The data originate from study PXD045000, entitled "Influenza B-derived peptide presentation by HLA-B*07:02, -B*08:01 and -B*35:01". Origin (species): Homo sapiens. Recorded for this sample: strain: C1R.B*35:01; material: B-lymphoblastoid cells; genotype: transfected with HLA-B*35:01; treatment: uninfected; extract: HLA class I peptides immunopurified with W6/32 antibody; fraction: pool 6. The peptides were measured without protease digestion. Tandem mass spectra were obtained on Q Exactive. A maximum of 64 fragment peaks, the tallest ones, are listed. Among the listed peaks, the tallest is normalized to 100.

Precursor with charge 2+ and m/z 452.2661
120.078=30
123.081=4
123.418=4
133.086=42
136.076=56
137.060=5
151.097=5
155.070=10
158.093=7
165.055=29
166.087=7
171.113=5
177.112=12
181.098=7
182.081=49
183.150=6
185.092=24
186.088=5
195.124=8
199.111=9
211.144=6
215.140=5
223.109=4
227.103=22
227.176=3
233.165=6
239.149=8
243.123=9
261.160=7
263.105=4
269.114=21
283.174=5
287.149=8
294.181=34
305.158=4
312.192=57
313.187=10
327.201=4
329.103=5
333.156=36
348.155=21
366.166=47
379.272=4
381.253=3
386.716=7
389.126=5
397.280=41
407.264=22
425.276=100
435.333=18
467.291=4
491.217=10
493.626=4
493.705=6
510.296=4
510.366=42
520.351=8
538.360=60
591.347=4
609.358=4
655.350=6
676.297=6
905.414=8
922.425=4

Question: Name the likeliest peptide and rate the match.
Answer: LPTLIPSY (0.99)

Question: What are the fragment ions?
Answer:
y1	182.081
y2	269.114
y3	366.166
b2	211.144
b3	312.192
b4	425.276
b5	538.360
y3-H2O	348.155
b3-H2O	294.181
b4-H2O	407.264
b5-H2O	520.351
a2	183.150
a4	397.280
a5	510.366
PS internal	185.092
TL internal	215.140
LI internal	227.176
PTLIPS internal	609.358
imm Y	136.076

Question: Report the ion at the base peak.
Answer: m/z 425.276 is assigned as b4, that is, the first 4 residues (LPTL), charge 1+.

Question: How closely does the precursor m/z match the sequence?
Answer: Taking 452.2629 as the calculated m/z, the error equals +7.0 ppm.

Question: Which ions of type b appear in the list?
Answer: b2, b3, b4 and b5.

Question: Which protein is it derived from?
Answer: DmX-like protein 1 (DMXL1, Q9Y485), residues 742 to 749 (other genes whose proteins hold it: 1).